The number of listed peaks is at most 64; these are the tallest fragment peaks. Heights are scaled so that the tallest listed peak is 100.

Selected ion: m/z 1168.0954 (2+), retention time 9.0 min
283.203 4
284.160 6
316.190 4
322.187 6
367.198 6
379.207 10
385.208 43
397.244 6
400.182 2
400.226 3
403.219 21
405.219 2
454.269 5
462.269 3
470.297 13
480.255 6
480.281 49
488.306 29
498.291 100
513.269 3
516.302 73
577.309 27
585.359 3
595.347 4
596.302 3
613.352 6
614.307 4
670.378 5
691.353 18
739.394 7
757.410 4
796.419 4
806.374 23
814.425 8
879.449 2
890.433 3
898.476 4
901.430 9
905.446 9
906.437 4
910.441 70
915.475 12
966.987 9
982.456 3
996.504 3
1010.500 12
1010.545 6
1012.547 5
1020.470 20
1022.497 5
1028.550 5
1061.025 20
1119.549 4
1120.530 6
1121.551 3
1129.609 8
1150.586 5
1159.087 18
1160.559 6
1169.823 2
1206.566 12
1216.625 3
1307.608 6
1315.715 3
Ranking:
#1 TITSLPGSGTLTSVDVDNPTGFR [near certain]
PTMs: none
Formula: C100H163N27O37
Calculated monoisotopic mass: 2334.1703 Da
Mass error: +2.5 ppm
Cleavages seen: 20 of 22
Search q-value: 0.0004
Source protein: Carbohydrate binding family 6 (Cthe_2193, A3DHG6)
Residues: 831-853
Species: Acetivibrio thermocellus
Precursor neutral mass: 2334.176 Da
Specificity: one end was not made by the enzyme
Order taken from the database: T1-I2, F22-R23
Interpreted peaks:
- 316.190: b(3)+
- 322.187: y(2)+
- 379.207: y(3)+
- 385.208: b(4)-H2O+
- 400.182: PGSGT internal
- 403.219: b(4)+
- 480.255: y(4)+
- 488.306: a(5)+
- 498.291: b(5)-H2O+
- 513.269: PGSGTL internal
- 516.302: b(5)+
- 577.309: y(5)+
- 585.359: a(6)+
- 595.347: b(6)-H2O+
- 613.352: b(6)+
- 670.378: b(7)+
- 691.353: y(6)+
- 739.394: b(8)-H2O+
- 757.410: b(8)+
- 796.419: b(9)-H2O+
- 806.374: y(7)+
- 814.425: b(9)+
- 901.430: y(18)-H2O++
- 905.446: y(8)+
- 910.441: y(18)++
- 915.475: b(10)+
- 966.987: y(19)++
- 1010.500: y(20)++
- 1010.545: b(11)-H2O+
- 1020.470: y(9)+
- 1028.550: b(11)+
- 1061.025: y(21)++
- 1119.549: y(10)+
- 1129.609: b(12)+
- 1159.087: precursor-H2O++
- 1206.566: y(11)+
- 1216.625: b(13)+
- 1307.608: y(12)+
- 1315.715: b(14)+

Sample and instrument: Taxon: Acetivibrio thermocellus DSM 2360. The sample: strain: DSM 2360; material: secretome; medium: MTC medium with cellobiose. Digestion: trypsin. MS used: timsTOF HT.